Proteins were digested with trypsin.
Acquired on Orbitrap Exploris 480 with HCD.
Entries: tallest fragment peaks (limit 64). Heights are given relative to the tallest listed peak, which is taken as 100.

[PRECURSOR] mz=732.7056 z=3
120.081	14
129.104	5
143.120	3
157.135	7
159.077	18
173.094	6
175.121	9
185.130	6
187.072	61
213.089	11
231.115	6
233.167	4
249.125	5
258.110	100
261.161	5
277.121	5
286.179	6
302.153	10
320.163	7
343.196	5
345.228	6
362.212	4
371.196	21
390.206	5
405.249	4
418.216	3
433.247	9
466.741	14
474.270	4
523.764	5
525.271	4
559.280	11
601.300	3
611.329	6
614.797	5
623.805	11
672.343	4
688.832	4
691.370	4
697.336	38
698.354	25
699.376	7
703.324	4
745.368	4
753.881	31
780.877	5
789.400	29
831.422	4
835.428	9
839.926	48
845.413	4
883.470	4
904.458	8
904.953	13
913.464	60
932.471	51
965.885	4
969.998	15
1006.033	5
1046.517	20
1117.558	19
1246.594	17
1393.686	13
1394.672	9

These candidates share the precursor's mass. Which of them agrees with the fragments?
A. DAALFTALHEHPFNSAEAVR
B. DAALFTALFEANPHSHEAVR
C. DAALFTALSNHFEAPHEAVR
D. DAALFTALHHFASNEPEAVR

B

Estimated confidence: very strong
Labelled peaks:
120.08	Imm-F
157.14	internal AL-CO
159.08	a2
173.09	internal TA
175.12	y1
185.13	internal AL
187.07	b2
231.12	internal FT-H2O
233.17	internal LF-CO
249.13	internal FT
258.11	b3
261.16	internal LF
277.12	internal FE
286.18	internal TAL
302.15	internal FTA-H2O
320.16	internal FTA
345.23	y3
362.21	internal LFT
371.20	b4
390.21	internal LFE
418.22	y7^2
433.25	internal ALFT
466.74	y8^2
474.27	y4
523.76	y9^2
559.28	y10^2
601.30	b6-H2O
611.33	y5
614.80	y11-H2O^2
623.81	y11^2
672.34	b7-H2O
688.83	y12-NH3^2
697.34	y12^2
698.35	y6
745.37	y13-NH3^2
753.88	y13^2
780.88	y14-NH3^2
789.40	y14^2
831.42	y15-NH3^2
835.43	y7
839.93	y15^2
904.46	y16-H2O^2
904.95	y16-NH3^2
913.46	y16^2
932.47	y8
970.00	y17^2
1046.52	y9
1117.56	y10
1246.59	y11
1393.69	y12